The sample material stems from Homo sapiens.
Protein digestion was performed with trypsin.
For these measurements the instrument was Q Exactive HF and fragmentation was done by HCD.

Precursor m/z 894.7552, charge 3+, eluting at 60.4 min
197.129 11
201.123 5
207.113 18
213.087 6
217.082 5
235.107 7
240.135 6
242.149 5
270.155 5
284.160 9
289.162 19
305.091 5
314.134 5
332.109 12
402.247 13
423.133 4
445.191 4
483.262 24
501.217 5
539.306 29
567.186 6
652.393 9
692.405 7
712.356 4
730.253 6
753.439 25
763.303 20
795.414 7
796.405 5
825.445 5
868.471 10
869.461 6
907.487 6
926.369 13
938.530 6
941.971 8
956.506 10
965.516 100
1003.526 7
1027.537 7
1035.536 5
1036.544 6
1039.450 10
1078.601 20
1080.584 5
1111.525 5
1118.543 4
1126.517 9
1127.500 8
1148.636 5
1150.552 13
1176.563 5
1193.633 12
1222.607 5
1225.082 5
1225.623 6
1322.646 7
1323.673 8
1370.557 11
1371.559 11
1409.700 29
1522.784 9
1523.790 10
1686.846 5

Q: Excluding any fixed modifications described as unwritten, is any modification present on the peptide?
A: Yes. On the peptide: carbamidomethylation on C7.

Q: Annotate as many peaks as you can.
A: 197.13 = internal PV, 201.12 = internal LS, 207.11 = a2, 213.09 = internal PD, 217.08 = internal SE, 235.11 = b2, 270.16 = y5²⁺, 284.16 = internal PVS, 289.16 = y3, 305.09 = internal SGC[Carbamidomethyl], 314.13 = internal PDT, 332.11 = internal SED, 402.25 = y4, 423.13 = internal C[Carbamidomethyl]FD, 445.19 = internal LSED, 483.26 = y9²⁺, 539.31 = y5, 652.39 = y6, 753.44 = y7, 868.47 = y8, 965.52 = y9, 1078.60 = y10, 1126.52 = y20²⁺, 1193.63 = y11, 1409.70 = y13, 1522.78 = y14, 1523.79 = y14 13C

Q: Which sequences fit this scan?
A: AYPVSGC[Carbamidomethyl]FDYLSEDLPDTIHIGGR
Reliability: confident

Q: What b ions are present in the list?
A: b2.

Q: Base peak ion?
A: The m/z 965.516 peak is y9, meaning the last 9 residues (PDTIHIGGR), charge 1+.

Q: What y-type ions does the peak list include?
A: y3, y4, y5, y6, y7, y8, y9, y10, y11, y13, y14 and y20.